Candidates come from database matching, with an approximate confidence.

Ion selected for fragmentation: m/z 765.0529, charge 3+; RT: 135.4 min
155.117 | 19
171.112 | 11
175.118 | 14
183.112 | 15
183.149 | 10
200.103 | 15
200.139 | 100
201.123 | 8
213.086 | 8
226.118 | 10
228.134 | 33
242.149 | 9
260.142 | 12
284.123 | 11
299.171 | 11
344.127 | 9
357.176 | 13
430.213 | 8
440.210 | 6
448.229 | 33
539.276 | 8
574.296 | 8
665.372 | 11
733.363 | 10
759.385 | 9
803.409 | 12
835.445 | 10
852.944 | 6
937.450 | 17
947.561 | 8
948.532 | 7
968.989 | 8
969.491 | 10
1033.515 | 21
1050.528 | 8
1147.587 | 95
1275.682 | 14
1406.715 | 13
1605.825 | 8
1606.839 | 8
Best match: NIETMVAQMKPLGFGLDWSR (prob. 99%)
PTMs: none
Elemental formula: C102H161N27O29S2
Share of listed intensity explained: 76%
Protein: Leucine--tRNA ligase (leuS, Q5LMY0)
Location: 103-122
Ion assignments:
155.117 | 19 ?
171.112 | 11 int(VA)
175.118 | 14 y1
183.112 | 15 ?
183.149 | 10 ?
200.103 | 15 int(AQ)
200.139 | 100 a2
201.123 | 8 ?
213.086 | 8 ?
226.118 | 10 ?
228.134 | 33 b2
242.149 | 9 ?
260.142 | 12 int(MK)
284.123 | 11 ?
299.171 | 11 int(VAQ)
344.127 | 9 ?
357.176 | 13 b3
430.213 | 8 int(MVAQ)
440.210 | 6 b4-H2O
448.229 | 33 y3
539.276 | 8 ?
574.296 | 8 y10++
665.372 | 11 ?
733.363 | 10 y6
759.385 | 9 ?
803.409 | 12 y14++
835.445 | 10 ?
852.944 | 6 y15++
937.450 | 17 y8
947.561 | 8 ?
948.532 | 7 ?
968.989 | 8 y17++
969.491 | 10 y17++ M+1
1033.515 | 21 y18++
1050.528 | 8 y9
1147.587 | 95 y10
1275.682 | 14 y11
1406.715 | 13 y12
1605.825 | 8 y14
1606.839 | 8 y14 M+1

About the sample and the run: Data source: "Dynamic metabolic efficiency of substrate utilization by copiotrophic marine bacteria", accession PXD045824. Species in the dataset: Alteromonas macleodii and Ruegeria pomeroyi DSS-3. Experimental condition: strain: DSS-3; material: cells; medium: glucose + acetate. For digestion, trypsin was used. The data come from Orbitrap Fusion.